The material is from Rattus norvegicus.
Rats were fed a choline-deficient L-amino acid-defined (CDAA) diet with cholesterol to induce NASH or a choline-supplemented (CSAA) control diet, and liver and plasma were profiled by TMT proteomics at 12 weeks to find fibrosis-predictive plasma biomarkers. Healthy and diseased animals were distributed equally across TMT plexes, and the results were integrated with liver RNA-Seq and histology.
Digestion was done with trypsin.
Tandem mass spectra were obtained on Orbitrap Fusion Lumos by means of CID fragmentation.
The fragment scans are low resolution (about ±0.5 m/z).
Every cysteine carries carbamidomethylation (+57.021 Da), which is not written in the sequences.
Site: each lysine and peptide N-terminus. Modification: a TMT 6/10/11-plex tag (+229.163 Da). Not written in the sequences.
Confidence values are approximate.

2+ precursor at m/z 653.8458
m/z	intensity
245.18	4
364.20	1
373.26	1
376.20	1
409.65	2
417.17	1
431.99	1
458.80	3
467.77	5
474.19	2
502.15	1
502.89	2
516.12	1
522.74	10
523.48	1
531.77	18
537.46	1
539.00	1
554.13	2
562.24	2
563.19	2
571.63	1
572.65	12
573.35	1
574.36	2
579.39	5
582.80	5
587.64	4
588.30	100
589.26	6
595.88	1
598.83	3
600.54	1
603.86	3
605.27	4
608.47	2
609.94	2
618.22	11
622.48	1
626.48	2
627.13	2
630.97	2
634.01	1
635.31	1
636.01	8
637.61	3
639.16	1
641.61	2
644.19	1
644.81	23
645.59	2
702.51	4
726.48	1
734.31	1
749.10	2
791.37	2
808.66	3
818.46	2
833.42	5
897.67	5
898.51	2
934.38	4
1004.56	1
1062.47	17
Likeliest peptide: AGGTGEMTQLL, 0.99
Mods: only the fixed ones | Calculated monoisotopic mass: 1305.6801 Da | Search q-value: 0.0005 | Source protein: Fructose-1,6-bisphosphatase 1 (Fbp1, P19112) | Position in protein: 25-35 | Observed mass: 1305.677 Da | Peptide ends: one end was not made by the enzyme | Order taken from the database: A1-E6
Fragment matches: y5-NH3 588.30; p-H2O²⁺ 644.81; b9 1062.47; y5-NH3+i 589.26; b7 833.42; y5 605.27; b8 934.38; y2 245.18